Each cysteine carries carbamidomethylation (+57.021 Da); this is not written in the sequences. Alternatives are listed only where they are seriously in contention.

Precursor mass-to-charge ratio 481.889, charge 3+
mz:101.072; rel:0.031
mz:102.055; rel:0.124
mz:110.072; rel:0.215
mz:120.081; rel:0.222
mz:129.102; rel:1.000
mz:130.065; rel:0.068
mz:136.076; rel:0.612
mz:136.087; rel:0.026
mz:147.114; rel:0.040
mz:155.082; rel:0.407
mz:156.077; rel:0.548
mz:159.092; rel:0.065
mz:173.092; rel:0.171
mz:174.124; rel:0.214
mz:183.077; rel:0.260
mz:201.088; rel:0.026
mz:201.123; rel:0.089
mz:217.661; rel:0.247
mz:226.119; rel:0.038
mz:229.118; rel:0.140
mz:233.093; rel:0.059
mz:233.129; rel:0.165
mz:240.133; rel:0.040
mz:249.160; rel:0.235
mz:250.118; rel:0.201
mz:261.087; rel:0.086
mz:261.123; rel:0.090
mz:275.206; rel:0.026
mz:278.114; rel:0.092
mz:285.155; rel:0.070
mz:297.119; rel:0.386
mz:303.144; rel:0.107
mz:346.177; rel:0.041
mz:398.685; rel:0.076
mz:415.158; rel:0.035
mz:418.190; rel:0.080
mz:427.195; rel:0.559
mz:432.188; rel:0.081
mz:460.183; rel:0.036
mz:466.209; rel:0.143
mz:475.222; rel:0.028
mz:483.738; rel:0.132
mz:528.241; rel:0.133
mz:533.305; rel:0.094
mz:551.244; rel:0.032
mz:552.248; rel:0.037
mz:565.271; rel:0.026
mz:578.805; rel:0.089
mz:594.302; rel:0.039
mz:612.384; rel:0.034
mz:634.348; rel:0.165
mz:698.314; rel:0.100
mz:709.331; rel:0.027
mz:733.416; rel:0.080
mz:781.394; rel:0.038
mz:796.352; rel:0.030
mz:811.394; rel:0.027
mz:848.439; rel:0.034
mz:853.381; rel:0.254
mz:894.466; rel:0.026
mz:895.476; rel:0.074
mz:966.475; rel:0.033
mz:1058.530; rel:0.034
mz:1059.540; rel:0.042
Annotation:
156.08  y1
303.14  y2
466.21  y3
594.30  y4
709.33  y5
796.35  y6
398.69  y6(2+)
853.38  y7
427.20  y7(2+)
966.48  y8
483.74  y8(2+)
565.27  y9(2+)
201.09  b2
418.19  y7-H2O(2+)
475.22  y8-NH3(2+)
183.08  b2-H2O
297.12  b3-H2O
460.18  b4-H2O
102.06  a1
173.09  a2
250.12  NY-CO internal
278.11  NY internal
110.07  imm H
120.08  imm F
136.08  imm Y
Best candidate: EANYIGSDKYFH (prob. 0.99)
Modified residues: none
Calculated monoisotopic mass: 1442.6466 Da
Share of listed intensity explained: 51%
Bonds covered: 10 of 11
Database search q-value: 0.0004
Measured neutral mass: 1442.645 Da
Peptide ends: one end was not made by the enzyme

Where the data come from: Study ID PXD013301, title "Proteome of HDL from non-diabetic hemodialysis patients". Organism of origin: Homo sapiens. The sample: material: HDL from plasma; clinical group: hemodialysis, non-diabetic. Protein digestion was performed with trypsin. The instrument used was Q Exactive.